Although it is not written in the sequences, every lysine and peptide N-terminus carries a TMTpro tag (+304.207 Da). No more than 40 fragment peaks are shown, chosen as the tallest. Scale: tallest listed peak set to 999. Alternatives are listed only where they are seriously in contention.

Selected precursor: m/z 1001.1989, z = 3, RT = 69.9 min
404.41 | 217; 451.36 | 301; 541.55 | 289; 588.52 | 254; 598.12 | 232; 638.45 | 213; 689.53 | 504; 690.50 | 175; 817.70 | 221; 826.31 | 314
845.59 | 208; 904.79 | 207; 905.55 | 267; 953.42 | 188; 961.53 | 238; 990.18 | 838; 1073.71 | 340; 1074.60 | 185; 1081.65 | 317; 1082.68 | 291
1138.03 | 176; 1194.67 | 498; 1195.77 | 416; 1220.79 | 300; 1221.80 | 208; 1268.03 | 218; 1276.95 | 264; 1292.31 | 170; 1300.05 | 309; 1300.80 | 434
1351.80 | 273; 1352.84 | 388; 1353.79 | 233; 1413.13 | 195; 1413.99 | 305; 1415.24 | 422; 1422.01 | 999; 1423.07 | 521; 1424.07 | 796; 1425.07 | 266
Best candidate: VYASNNQLGGTQIMFNNGVTHK
Posterior probability: 99%
Could also be: none
Elemental formula: C119[13C]14H211N33[15N]4O39S
Calculated monoisotopic mass: 3000.5737 Da
Precursor mass error: +0.4 ppm
Explained intensity: 42%
Cleavages seen: 11 of 21
Precursor neutral mass: 3000.575 Da
Interpreted peaks: 404.41 b1; 451.36 y1; 541.55 b7(2+); 588.52 y2; 638.45 b3; 689.53 y3; 690.50 y3 iso1; 826.31 b13(2+); 845.59 y5; 904.79 y14(2+); 1073.71 y7; 1074.60 y7 iso1; 1081.65 b7; 1194.67 b8; 1195.77 b8 iso1; 1220.79 y8; 1221.80 y8 iso1; 1300.05 y21(2+); 1351.80 y9

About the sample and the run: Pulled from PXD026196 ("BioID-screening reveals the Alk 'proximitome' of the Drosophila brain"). Sample species: Drosophila melanogaster. The study maps proteins in proximity to the receptor tyrosine kinase Alk in the Drosophila larval brain by in vivo proximity labelling with BirA*, TurboID and miniTurbo fused to endogenous Alk via CRISPR/Cas9 knock-in. Biotinylated proteins were enriched on streptavidin and quantified by multiplexed TMTpro LC-MS/MS against control brains. Sample details: material: larval brain; extract: streptavidin pull-down of biotinylated proteins. Proteins were proteolysed with trypsin. The fragmentation method was CID, and the measurements were made on Orbitrap Fusion Lumos. Low-resolution MS/MS; allow 0.5 m/z on fragment masses.